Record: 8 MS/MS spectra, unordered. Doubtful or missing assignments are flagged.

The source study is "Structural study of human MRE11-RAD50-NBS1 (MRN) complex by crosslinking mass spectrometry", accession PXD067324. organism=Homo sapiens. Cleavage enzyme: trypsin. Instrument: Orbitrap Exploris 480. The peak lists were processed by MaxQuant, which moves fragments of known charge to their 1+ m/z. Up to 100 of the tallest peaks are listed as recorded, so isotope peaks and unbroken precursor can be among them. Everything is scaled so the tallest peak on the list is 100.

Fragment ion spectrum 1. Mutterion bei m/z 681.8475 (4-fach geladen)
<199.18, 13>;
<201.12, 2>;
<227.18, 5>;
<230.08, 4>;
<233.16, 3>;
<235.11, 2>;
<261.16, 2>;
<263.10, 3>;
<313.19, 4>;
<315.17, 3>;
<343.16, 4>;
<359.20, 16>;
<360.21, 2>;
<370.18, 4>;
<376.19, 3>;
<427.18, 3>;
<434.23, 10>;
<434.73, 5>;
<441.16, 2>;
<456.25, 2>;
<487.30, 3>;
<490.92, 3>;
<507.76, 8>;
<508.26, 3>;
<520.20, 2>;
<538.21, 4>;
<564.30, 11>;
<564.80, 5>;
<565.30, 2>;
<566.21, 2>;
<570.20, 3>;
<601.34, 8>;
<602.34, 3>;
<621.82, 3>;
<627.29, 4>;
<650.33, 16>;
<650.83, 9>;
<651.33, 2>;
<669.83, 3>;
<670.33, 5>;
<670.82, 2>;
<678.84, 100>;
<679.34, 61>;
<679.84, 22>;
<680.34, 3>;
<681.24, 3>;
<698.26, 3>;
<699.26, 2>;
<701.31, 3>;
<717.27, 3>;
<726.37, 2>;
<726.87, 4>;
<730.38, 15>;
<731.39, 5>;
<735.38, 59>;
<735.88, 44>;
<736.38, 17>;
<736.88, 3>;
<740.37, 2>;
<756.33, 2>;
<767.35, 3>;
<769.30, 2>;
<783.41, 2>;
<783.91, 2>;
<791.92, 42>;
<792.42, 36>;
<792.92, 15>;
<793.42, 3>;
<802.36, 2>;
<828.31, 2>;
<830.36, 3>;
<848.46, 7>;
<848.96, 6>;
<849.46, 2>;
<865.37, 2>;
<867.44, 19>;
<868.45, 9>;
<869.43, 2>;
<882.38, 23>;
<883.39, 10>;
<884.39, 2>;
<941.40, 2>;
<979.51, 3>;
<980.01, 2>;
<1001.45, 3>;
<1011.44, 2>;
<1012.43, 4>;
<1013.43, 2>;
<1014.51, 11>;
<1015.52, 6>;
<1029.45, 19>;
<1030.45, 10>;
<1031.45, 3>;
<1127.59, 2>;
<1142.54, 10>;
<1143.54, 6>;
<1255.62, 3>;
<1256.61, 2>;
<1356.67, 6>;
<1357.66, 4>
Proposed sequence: LAQEN[-17.0265]EVDFILLGGDLFHENKPSR
Confidence in the match: likely, 70%
Assignments:
ion	m/z
y12++	678.84
y12++ iso1	679.34
y13++	735.38
y13++ iso1	735.88
y14++	791.92
y14++ iso1	792.42
b8	882.38
y12++ iso2	679.84
y7	867.44
b9	1029.45
y13++ iso2	736.38
y3	359.20
y11++	650.33
y6	730.38
y14++ iso2	792.92
int IL-CO	199.18
y8	1014.51
y9++	564.30
y7++	434.23
b10	1142.54
b8 iso1	883.39
b9 iso1	1030.45
y11++ iso1	650.83
y7 iso1	868.45
y5	601.34
y8++	507.76
y15++	848.46
y8 iso1	1015.52
y15++ iso1	848.96
b10 iso1	1143.54
y12	1356.67
y12-NH3++	670.33
int IL	227.18
y6 iso1	731.39
y9++ iso1	564.80
y7++ iso1	434.73
int LGGD	343.16
y13-NH3++	726.87
y12 iso1	1357.66
int GGD	230.08
b9-NH3	1012.43
b3	313.19
y14++ iso3	793.42
y12++ iso3	680.34
y8++ iso1	508.26
y13++ iso3	736.88
y17++	979.51
a9	1001.45
b9 iso2	1031.45
b11	1255.62
y10++	621.82
int DFI	376.19
int FI-CO	233.16
y4	487.30
y5 iso1	602.34
y12-H2O++	669.83
int DF	263.10
b7	767.35
y15++ iso2	849.46
y17++ iso1	980.01
y11++ iso2	651.33
b8 iso2	884.39
y12-NH3++ iso1	670.82
y14-NH3++	783.41
y14-NH3++ iso1	783.91
int FI	261.16
b9-NH3 iso1	1013.43
y9++ iso2	565.30
int DF-CO	235.11
b11 iso1	1256.61
y9	1127.59
int N[-17.0265]EVD	441.16
y13-H2O++	726.37
b9-H2O	1011.44
b8-NH3	865.37
y3 iso1	360.21

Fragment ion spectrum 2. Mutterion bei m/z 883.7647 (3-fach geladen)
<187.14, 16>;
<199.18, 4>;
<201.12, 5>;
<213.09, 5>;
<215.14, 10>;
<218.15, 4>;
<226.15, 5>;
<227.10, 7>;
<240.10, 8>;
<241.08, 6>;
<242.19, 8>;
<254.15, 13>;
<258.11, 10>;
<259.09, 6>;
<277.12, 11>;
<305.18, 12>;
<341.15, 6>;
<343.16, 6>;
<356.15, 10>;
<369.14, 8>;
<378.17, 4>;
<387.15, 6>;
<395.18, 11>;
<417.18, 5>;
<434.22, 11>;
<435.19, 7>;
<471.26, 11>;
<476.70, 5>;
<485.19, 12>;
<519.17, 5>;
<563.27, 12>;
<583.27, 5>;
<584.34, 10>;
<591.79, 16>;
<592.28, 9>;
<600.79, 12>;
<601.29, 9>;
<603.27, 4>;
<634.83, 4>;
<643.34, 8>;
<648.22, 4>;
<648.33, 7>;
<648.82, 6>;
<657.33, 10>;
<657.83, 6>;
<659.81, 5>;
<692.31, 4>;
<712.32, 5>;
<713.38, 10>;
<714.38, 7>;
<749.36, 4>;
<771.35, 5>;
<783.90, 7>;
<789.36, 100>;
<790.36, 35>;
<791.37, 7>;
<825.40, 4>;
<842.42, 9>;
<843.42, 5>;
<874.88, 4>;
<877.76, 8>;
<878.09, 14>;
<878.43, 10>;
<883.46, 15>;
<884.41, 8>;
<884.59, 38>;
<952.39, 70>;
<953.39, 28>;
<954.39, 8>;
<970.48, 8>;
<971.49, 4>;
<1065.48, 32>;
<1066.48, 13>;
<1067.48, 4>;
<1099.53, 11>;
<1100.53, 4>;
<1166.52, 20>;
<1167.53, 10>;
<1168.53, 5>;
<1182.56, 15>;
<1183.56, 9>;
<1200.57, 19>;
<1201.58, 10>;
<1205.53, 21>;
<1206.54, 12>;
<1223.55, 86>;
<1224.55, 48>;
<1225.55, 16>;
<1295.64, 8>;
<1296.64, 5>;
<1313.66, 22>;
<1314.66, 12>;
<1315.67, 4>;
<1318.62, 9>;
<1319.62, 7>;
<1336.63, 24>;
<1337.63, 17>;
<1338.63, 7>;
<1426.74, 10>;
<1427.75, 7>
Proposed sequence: LKNDIEEQETLLGTIM[+31.9898]PEEESAK
Confidence in the match: probable, 90%
Formula: C111H185N27O45S
Intensity explained: 89%
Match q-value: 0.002
Protein match: DNA repair protein RAD50 (RAD50, Q92878)
Location: 764-786
Residues the ladder does not order: L1-K2, N3-D4, A22-K23
Assignments:
ion	m/z
y7	789.36
y11	1223.55
y8	952.39
y11 iso1	1224.55
y7 iso1	790.36
y9	1065.48
y8 iso1	953.39
y12	1336.63
b11	1313.66
y11-H2O	1205.53
y10	1166.52
b10	1200.57
y12 iso1	1337.63
int TL-CO	187.14
y11 iso2	1225.55
b10-H2O++	591.79
b10-H2O	1182.56
p-H2O+++ iso1	878.09
y9 iso1	1066.48
y3	305.18
int PEEE	485.19
b10++	600.79
b11 iso1	1314.66
y11-H2O iso1	1206.54
y5	563.27
b4	471.26
y7++	395.18
b9	1099.53
y4	434.22
int IM[+31.9898]	277.12
int PEE	356.15
b10 iso1	1201.58
y10 iso1	1167.53
b6	713.38
b5	584.34
b12	1426.74
p-H2O+++ iso2	878.43
int TL	215.14
b11++	657.33
int EQ	258.11
b10-H2O iso1	1183.56
b10-H2O++ iso1	592.28
b7	842.42
y12-H2O	1318.62
b10++ iso1	601.29
y8 iso2	954.39
b11-H2O	1295.64
p-H2O+++	877.76
b2	242.19
b8	970.48
int EQ-H2O	240.10
int EEQ-H2O	369.14
int GTIM[+31.9898]	435.19
b11-H2O++	648.33
y12-H2O iso1	1319.62
int PE	227.10
y12 iso2	1338.63
b6 iso1	714.38
y7 iso2	791.37
b12 iso1	1427.75
b14-H2O++	783.90
b11++ iso1	657.83
int EE-H2O	241.08
int NDI	343.16
b11-H2O++ iso1	648.82
int EE	259.09
int EEQ	387.15
y12-H2O++	659.81
y8++	476.70
b11-H2O iso1	1296.64
y2-NH3	201.12
b7 iso1	843.42
y7-H2O	771.35
int M[+31.9898]PEE	519.17
y10 iso2	1168.53
y6	692.31
b8 iso1	971.49
y9 iso2	1067.48
b9 iso1	1100.53
y2	218.15
int TIM[+31.9898]	378.17
y11-H2O++	603.27
b11 iso2	1315.67
b7-NH3	825.40

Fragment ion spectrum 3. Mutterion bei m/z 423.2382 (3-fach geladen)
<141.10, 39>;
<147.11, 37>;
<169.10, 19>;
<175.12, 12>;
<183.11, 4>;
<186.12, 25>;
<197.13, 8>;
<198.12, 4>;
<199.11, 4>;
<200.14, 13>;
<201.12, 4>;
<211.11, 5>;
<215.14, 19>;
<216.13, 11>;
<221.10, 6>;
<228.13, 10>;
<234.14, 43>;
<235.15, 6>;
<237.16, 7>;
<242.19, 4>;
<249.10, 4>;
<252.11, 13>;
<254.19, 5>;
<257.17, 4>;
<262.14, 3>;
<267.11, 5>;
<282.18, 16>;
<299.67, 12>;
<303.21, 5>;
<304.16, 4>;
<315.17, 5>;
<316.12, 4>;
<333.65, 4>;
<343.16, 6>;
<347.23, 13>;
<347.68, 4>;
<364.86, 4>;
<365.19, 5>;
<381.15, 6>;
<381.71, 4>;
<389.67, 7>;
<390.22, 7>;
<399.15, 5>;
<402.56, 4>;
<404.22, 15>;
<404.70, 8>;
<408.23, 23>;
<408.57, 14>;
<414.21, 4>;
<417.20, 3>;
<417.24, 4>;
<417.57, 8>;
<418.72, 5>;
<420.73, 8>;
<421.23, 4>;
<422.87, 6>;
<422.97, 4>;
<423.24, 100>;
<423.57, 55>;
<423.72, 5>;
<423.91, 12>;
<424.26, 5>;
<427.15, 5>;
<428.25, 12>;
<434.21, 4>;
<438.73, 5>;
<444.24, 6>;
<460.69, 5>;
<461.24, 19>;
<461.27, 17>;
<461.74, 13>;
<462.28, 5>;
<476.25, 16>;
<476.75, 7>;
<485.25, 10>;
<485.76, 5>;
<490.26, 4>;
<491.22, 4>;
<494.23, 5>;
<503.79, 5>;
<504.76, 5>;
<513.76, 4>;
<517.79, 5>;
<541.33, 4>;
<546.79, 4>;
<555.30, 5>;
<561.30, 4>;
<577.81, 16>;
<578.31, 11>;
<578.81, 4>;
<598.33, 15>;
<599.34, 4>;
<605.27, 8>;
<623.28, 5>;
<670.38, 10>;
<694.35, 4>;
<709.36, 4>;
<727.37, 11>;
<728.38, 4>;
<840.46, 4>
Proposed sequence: LK[+57.0215]EIEHNLSK
Confidence in the match: possible, 60%
Other contenders: LKE[+57.0215]IEHNLSK (unlikely, 10%)
Same sequence; the site is what is uncertain.
Assignments for the first candidate:
ion	m/z
p+++	423.24
p+++ iso1	423.57
y2	234.14
b2-H2O++	141.10
y1	147.11
b7++	461.24
y4	461.27
b2-NH3	282.18
y9++	577.81
y8-H2O++	476.25
b6++	404.22
y5	598.33
b7++ iso1	461.74
y3	347.23
int NL-CO	200.14
int HN	252.11
p+++ iso2	423.91
y5++	299.67
b3	428.25
y9++ iso1	578.31
y6	727.37
y2-H2O	216.13
y8++	485.25
int NL	228.13
b5	670.38
y7++	420.73
p-NH3+++	417.57
y8-H2O++ iso1	476.75
int EHN	381.15
y4-NH3	444.24
y2 iso1	235.15
int IEHN	494.23
int EH	267.11
int K[+57.0215]E	315.17
int HNL	365.19
y8++ iso1	485.76
y4 iso1	462.28
b8++	517.79
y7++ iso1	421.23
p-H2O+++	417.24
b9++	561.30
y5 iso1	599.34
y6 iso1	728.38
y7	840.46
y6-H2O	709.36
int EH-H2O	249.10
b4	541.33
y9++ iso2	578.81
int LS-H2O	183.11
int LS	201.12

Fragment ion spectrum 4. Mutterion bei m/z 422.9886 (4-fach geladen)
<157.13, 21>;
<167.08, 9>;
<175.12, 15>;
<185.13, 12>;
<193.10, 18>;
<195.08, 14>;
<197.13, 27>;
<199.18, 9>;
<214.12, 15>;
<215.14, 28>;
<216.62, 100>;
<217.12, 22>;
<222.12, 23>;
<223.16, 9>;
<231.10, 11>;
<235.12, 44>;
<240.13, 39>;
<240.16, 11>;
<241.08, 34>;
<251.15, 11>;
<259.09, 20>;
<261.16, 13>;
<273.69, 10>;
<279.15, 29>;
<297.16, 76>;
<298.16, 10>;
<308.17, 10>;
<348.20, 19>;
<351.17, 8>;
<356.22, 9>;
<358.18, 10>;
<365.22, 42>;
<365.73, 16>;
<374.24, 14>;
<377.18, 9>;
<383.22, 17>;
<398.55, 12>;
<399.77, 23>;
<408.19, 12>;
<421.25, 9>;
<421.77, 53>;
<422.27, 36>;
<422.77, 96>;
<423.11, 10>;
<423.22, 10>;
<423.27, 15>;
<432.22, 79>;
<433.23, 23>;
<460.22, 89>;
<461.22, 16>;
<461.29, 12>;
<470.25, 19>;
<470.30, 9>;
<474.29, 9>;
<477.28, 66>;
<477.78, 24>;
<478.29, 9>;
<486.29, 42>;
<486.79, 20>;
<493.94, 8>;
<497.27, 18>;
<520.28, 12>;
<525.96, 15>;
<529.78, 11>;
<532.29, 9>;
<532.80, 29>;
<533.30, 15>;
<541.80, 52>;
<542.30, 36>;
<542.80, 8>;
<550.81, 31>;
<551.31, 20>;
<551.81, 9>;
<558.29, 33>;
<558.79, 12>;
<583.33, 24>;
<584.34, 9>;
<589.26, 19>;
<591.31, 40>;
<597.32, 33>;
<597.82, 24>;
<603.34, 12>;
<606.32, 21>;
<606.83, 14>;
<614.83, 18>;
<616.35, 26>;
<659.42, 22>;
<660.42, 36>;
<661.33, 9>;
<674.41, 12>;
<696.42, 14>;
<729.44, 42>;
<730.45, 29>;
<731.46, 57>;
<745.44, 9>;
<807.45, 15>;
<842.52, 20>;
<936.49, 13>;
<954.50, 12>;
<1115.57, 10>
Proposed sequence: LPHIIGGSD[-18.0106]LIAHHAR
Confidence in the match: unlikely, 20%
Other contenders: LPHIIGGS[-18.0106]DLIAHHAR (unlikely, 15%)
Same sequence; the site is what is uncertain.
Assignments for the first candidate:
ion	m/z
y5	591.31
y11++	558.29
y12-NH3++	606.32
b3	348.20
y12++	614.83
y3	383.22
y15+++	525.96
y1	175.12
y12-NH3++ iso1	606.83
y4	520.28
y11++ iso1	558.79
b4	461.29
y10++	529.78
y11	1115.57

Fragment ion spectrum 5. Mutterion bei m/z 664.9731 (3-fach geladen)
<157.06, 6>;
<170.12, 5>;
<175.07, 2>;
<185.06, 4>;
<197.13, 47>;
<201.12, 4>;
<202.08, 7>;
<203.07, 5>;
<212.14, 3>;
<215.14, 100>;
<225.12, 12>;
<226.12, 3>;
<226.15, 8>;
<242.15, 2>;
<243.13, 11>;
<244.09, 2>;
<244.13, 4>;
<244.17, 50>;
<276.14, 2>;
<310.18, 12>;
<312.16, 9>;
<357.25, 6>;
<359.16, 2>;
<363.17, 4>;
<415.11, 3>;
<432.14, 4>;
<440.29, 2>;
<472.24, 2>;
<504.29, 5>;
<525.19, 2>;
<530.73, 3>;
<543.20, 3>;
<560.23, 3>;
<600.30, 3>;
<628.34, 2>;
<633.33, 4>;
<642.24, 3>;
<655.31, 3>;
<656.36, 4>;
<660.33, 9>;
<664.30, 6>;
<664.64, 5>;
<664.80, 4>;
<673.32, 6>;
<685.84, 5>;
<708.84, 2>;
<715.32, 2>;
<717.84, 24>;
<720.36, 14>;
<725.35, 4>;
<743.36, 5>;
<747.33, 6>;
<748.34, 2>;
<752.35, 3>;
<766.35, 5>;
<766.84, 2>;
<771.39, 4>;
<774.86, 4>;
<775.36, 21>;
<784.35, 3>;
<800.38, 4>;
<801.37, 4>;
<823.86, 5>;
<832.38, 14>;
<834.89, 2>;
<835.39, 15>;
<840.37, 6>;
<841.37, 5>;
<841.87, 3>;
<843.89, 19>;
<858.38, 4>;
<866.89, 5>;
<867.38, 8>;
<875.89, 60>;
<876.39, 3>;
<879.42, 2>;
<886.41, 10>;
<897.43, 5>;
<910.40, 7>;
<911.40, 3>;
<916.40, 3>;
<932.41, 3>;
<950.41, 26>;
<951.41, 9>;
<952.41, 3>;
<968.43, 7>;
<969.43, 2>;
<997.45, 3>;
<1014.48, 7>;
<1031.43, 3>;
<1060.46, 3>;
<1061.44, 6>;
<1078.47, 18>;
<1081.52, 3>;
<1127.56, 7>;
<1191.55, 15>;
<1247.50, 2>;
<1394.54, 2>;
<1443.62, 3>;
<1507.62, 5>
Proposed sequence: EISNN[+0.9840]DKLQDDSEM[+15.9949]LPK
Confidence in the match: likely, 70%
Other contenders: EISN[+0.9840]NDKLQDDSEM[+15.9949]LPK (unlikely, 25%)
Same sequence; the site is what is uncertain.
Protein match: Nibrin (NBN, O60934)
Location: 636-652
Assignments for the first candidate:
ion	m/z
a2	215.14
y15++	875.89
y2	244.17
y8	950.41
y12++	717.84
y13++	775.36
y15-CH4SO++	843.89
y9	1078.47
y7	835.39
y10	1191.55
y6	720.36
y14++	832.38
b2-H2O	225.12
b2	243.13
y8-CH4SO	886.41
b3-H2O	312.16
y11++	660.33
y15-NH3++	867.38
y2-H2O	226.15
y10-CH4SO	1127.56
y9-CH4SO	1014.48
int SN	202.08
y9-NH3	1061.44
y3	357.25
y13-CH4SO++	743.36
y4	504.29
b8-H2O	897.43
y12-CH4SO++	685.84
y14-NH3++	823.86
y15-H2O++	866.89
int DS	203.07
y13-H2O++	766.35
int DS-H2O	185.06
y6-CH4SO	656.36
y7-CH4SO	771.39
y5	633.33
int SNN[+0.9840]D	432.14
y14-CH4SO++	800.38
int IS	201.12
y4-NH3++	244.13
b7-H2O	784.35
y9-H2O++	530.73
y9-H2O	1060.46
y15++ iso1	876.39
int QD	244.09
y4-CH4SO	440.29
int N[+0.9840]DKL	472.24
y13-H2O++ iso1	766.84
int N[+0.9840]DK	359.16
int DS-CO	175.07
int LQ	242.15
y12-H2O++	708.84

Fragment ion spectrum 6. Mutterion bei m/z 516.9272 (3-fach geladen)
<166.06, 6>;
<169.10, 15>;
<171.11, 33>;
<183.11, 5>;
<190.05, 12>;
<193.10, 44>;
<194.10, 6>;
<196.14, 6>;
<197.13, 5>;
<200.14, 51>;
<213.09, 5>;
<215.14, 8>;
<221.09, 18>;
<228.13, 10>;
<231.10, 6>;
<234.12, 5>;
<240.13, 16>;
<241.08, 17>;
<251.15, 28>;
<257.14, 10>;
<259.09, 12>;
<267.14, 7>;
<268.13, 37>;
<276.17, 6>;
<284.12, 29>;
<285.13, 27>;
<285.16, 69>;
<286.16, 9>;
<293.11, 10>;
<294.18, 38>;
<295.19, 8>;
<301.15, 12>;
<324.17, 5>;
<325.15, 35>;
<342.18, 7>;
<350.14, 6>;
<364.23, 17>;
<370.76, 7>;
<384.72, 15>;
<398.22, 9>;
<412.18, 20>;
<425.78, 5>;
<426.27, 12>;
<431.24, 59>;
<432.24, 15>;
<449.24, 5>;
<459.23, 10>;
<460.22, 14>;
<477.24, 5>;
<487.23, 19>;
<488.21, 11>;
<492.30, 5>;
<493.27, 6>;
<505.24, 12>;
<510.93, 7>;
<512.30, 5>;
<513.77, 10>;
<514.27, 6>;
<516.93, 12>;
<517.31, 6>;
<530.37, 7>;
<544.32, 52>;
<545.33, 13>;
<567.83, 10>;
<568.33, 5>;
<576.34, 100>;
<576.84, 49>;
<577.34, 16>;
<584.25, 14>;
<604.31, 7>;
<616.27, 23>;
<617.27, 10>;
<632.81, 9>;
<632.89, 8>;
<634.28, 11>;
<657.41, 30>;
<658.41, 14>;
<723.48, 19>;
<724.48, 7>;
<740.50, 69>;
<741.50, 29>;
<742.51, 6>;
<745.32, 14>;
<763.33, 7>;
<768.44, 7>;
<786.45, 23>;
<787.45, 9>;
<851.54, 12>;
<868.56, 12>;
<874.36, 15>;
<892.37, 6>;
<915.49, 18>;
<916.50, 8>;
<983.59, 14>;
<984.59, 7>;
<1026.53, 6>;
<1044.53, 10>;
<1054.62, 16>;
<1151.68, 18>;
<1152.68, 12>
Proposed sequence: [+27.9949]-QKGYEEEIIHFK
Confidence in the match: probable, 85%
Formula: C71H105N17O22
Intensity explained: 44%
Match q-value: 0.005
Protein match: DNA repair protein RAD50 (RAD50, Q92878)
Location: 1078-1089
Residues the ladder does not order: Q1-K2, F11-K12
Assignments:
ion	m/z
b2	285.16
y3	431.24
y4	544.32
y2	294.18
b2-NH3	268.13
b3-NH3	325.15
y5	657.41
b5-H2O	616.27
y6	786.45
b4-H2O	487.23
y7	915.49
int IIH	364.23
y3 iso1	432.24
y6-H2O++	384.72
b7-H2O	874.36
y5 iso1	658.41
b6-H2O	745.32
y4 iso1	545.33
b4	505.24
p+++	516.93
b5	634.28
b4-NH3	488.21
y8	1044.53
y8-H2O++	513.77
int IHF	398.22
b2 iso1	286.16
y6 iso1	787.45
y10++	632.81
y2 iso1	295.19
y7 iso1	916.50
b2-H2O	267.14
b3	342.18
p-H2O+++	510.93
y9++	604.31
b6	763.33
y6-H2O	768.44
int GYE	350.14
y2-H2O	276.17
b7	892.37
y8-H2O	1026.53
int EIIH	493.27
y8-H2O++ iso1	514.27
a4	477.24
y7-H2O++	449.24
b3-H2O	324.17

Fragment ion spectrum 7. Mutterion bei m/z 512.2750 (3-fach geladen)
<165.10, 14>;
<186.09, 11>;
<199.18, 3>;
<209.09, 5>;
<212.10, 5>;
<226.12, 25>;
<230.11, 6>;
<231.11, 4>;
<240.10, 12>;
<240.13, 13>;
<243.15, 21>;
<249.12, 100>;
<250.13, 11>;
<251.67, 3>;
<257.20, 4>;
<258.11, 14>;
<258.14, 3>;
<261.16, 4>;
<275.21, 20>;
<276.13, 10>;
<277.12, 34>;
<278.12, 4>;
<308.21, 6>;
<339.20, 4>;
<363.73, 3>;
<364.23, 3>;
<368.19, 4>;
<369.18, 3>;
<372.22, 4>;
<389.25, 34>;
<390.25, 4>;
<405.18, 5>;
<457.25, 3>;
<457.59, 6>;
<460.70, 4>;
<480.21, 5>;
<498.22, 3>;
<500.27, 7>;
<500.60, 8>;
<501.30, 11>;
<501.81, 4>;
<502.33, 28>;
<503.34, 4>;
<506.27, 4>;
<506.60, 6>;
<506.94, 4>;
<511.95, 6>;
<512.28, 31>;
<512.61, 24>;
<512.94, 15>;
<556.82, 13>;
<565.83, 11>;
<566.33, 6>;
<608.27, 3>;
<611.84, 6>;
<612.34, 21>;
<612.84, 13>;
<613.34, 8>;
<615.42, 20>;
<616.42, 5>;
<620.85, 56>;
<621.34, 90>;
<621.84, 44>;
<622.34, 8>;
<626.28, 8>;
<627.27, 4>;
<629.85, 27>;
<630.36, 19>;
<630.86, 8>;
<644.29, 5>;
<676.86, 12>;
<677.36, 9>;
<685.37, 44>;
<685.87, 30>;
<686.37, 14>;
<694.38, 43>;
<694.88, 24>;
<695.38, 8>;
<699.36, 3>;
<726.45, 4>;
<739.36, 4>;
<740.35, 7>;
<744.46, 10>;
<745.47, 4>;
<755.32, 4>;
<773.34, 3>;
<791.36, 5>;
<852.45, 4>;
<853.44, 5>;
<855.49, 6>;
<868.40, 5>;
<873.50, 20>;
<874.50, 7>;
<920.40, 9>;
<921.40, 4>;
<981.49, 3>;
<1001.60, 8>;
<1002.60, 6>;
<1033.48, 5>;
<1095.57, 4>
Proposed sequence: FQ[+0.9840]QEKEELINKK
Confidence in the match: confident, 99%
Formula: C68H111N17O23
Intensity explained: 79%
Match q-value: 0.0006
Protein match: DNA repair protein RAD50 (RAD50, Q92878)
Location: 922-933
Residues the ladder does not order: none
Assignments:
ion	m/z
a2	249.12
y10-NH3++	621.34
y10-H2O++	620.85
y11-H2O++	685.37
y10-NH3++ iso1	621.84
y11++	694.38
y3	389.25
b2	277.12
p+++	512.28
y11-H2O++ iso1	685.87
y4	502.33
y10++	629.85
p+++ iso1	512.61
y11++ iso1	694.88
int NK	243.15
y5	615.42
y7	873.50
y2	275.21
y10++ iso1	630.36
p+++ iso2	512.94
y11-H2O++ iso2	686.37
int Q[+0.9840]Q	258.11
y9-H2O++	556.82
int EK-H2O	240.13
y8++	501.30
a2 iso1	250.13
y9++	565.83
y6	744.46
b7	920.40
y10++ iso2	630.86
y8	1001.60
y11++ iso2	695.38
y10-NH3++ iso2	622.34
y7 iso1	874.50
int KEEL	500.27
y7-H2O	855.49
y5++	308.21
int Q[+0.9840]Q-CO	230.11
y9++ iso1	566.33
y8 iso1	1002.60
p-NH3+++	506.60
b6	791.36
y5 iso1	616.42
b3	405.18
b8	1033.48
p-NH3+++ iso1	506.94
y3-NH3	372.22
y2-H2O	257.20
y4 iso1	503.34
y3 iso1	390.25
b7++	460.70
b7 iso1	921.40
p-H2O+++	506.27
y6 iso1	745.47
y8++ iso1	501.81
b2 iso1	278.12
y6-H2O	726.45
int EK	258.14
y6-H2O++	363.73
y4++	251.67

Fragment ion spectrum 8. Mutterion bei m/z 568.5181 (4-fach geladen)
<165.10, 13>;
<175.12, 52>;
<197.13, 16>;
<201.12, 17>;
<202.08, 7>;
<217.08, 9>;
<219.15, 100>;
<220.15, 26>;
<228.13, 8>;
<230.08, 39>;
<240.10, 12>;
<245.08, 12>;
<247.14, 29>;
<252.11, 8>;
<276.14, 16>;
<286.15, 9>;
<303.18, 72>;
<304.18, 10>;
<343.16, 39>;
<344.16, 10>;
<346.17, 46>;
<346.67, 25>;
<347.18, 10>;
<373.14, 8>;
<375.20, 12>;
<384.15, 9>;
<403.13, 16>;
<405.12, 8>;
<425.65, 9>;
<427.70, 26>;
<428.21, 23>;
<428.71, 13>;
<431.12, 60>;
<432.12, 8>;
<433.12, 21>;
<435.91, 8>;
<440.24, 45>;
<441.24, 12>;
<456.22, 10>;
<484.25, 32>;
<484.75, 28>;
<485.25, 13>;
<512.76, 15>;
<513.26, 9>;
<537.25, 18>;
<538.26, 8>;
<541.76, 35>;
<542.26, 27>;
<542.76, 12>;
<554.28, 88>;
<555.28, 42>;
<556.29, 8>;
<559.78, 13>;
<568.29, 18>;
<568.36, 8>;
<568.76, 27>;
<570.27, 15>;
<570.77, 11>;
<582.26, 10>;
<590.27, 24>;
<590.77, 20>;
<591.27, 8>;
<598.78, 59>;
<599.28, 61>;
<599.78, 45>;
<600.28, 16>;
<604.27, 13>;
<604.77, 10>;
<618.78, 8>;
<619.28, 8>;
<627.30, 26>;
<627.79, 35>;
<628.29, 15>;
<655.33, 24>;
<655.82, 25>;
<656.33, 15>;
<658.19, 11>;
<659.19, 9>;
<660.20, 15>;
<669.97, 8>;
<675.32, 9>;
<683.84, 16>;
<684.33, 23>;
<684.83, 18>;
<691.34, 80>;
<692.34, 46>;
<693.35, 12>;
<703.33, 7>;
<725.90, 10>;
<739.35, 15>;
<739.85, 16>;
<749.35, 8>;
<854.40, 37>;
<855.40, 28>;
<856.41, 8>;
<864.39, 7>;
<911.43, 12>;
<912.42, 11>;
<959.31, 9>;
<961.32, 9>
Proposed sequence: VFQGTDE[+57.0215]QLNDLYHNHQR
Confidence in the match: possible, 55%
Other contenders: VFQGTD[+57.0215]EQLNDLYHNHQR (unlikely, 15%)
Same sequence; the site is what is uncertain.
Assignments for the first candidate:
ion	m/z
a2	219.15
y4	554.28
y5	691.34
y2	303.18
y9++ iso1	599.28
y9++	598.78
y1	175.12
y5 iso1	692.34
y5++	346.17
y9++ iso2	599.78
y3	440.24
y4 iso1	555.28
int LND	343.16
int ND	230.08
y6	854.40
y8++	541.76
y7++	484.25
b2	247.14
y6 iso1	855.40
y7++ iso1	484.75
y8++ iso1	542.26
a2 iso1	220.15
y6++	427.70
y10++ iso1	655.82
y5++ iso1	346.67
y9-NH3++	590.27
y10++	655.33
y6++ iso1	428.21
y9-NH3++ iso1	590.77
y4-NH3	537.25
y9++ iso3	600.28
int FQ	276.14
y10++ iso2	656.33
y7++ iso2	485.25
y6++ iso2	428.71
y5 iso2	693.35
y8++ iso2	542.76
y14-H2O++	911.43
y3 iso1	441.24
b3	375.20
int LND iso1	344.16
y5++ iso2	347.18
y2 iso1	304.18
int TD	217.08
y2-NH3	286.15
y6 iso2	856.41
y4-NH3 iso1	538.26
int LN	228.13
y4 iso2	556.29
y9-NH3++ iso2	591.27
int HN	252.11
int ND-CO	202.08